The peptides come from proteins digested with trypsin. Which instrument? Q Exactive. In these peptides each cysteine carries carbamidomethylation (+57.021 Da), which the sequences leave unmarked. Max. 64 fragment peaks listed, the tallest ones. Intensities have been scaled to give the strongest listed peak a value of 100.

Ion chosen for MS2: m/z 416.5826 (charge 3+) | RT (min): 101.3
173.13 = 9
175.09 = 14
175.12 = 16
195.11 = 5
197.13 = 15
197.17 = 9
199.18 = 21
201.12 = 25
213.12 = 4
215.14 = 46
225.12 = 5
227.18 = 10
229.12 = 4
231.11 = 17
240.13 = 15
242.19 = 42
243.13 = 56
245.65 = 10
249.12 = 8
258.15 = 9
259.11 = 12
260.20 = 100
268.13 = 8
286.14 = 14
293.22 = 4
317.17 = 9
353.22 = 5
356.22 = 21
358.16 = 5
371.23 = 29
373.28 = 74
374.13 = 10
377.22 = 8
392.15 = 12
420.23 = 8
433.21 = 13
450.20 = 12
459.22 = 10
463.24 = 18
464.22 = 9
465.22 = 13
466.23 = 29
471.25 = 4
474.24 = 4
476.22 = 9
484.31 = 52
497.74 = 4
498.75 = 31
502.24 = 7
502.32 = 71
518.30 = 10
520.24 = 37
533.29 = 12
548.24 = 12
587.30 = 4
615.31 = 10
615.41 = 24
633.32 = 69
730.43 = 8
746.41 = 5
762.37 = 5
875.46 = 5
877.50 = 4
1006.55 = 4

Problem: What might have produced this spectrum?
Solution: IEKFDKNILK (prob. 0.95)

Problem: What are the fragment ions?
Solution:
260.20 → y2
373.28 → y3
633.32 → b5
243.13 → b2
215.14 → a2
242.19 → y2-H2O
520.24 → internal-EKFD
371.23 → b3
518.30 → b4
615.31 → b5-H2O
317.17 → b5^2
225.12 → b2-H2O
353.22 → b3-H2O
875.46 → b7